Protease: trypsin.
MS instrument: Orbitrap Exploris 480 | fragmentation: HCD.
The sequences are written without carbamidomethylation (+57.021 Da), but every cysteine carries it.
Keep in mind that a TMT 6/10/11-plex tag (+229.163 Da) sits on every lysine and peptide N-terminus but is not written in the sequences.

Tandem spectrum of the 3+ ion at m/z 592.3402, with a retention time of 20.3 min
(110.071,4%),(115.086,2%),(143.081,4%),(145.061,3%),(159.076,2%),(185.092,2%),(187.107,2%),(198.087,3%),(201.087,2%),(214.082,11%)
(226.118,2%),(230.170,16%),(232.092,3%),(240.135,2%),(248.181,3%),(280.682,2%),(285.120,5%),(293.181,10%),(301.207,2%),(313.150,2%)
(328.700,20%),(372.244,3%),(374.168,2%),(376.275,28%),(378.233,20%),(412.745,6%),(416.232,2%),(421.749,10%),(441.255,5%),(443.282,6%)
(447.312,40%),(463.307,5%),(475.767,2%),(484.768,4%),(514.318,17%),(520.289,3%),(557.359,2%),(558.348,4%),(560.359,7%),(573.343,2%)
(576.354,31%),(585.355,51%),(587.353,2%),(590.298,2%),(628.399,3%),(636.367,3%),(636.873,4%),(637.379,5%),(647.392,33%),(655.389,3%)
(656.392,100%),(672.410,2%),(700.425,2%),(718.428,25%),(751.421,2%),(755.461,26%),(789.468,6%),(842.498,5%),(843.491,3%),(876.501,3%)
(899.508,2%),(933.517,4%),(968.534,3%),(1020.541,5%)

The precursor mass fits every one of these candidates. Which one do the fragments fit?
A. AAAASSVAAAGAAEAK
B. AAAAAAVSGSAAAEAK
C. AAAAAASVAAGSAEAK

Answer: B, AAAAAAVSGSAAAEAK.

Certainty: 0.99
Labelled peaks:
ion	m/z
AA-CO internal	115.086
AA internal	143.081
SG internal	145.061
SA internal	159.076
VS internal	187.107
AE internal	201.087
SGS-H2O internal	214.082
whole tag	230.170
SGS internal	232.092
b(1)	301.207
b(2)	372.244
y(1)	376.275
b(3)	443.282
y(2)	447.312
b(4)	514.318
a(5)	557.359
y(3)-H2O	558.348
y(3)	576.354
b(5)	585.355
a(6)	628.399
y(4)	647.392
b(6)	656.392
y(5)-H2O	700.425
y(5)	718.428
b(7)	755.461
y(6)	789.468
b(8)	842.498
y(7)	876.501
b(9)	899.508
y(8)	933.517
b(10)-H2O	968.534